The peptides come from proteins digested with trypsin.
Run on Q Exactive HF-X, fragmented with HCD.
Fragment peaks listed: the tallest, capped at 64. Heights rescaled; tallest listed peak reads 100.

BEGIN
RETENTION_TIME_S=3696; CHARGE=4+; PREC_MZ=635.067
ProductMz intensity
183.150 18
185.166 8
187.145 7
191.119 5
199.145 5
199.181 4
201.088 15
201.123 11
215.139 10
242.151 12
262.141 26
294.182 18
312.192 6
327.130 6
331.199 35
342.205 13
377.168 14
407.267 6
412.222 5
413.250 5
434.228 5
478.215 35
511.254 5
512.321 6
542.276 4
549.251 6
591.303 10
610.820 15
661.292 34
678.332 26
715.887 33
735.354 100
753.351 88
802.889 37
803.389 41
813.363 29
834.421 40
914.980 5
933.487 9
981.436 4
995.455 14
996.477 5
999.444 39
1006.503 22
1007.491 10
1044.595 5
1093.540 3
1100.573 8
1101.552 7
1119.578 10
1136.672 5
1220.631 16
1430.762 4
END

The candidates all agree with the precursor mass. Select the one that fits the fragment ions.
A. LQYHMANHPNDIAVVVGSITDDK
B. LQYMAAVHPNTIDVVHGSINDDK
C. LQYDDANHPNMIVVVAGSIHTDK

Option: A; peptide: LQYHMANHPNDIAVVVGSITDDK. Matched ions (b and y): 14 for A, 5 for B and 2 for C.

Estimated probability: 99%
Labelled peaks: {"internal-IT-CO": 187.145, "internal-VV": 199.145, "internal-SI": 201.123, "internal-IT": 215.139, "b(2)": 242.151, "y(2)": 262.141, "internal-PND": 327.130, "y(3)": 377.168, "y(4)": 478.215, "internal-PNDIA": 511.254, "b(4)": 542.276, "y(5)": 591.303, "b(11)^2": 661.292, "y(6)": 678.332, "y(7)": 735.354, "b(13)^2": 753.351, "b(14)^2": 802.889, "b(14)^2 isotope": 803.389, "y(8)": 834.421, "y(9)": 933.487, "b(8)": 995.455}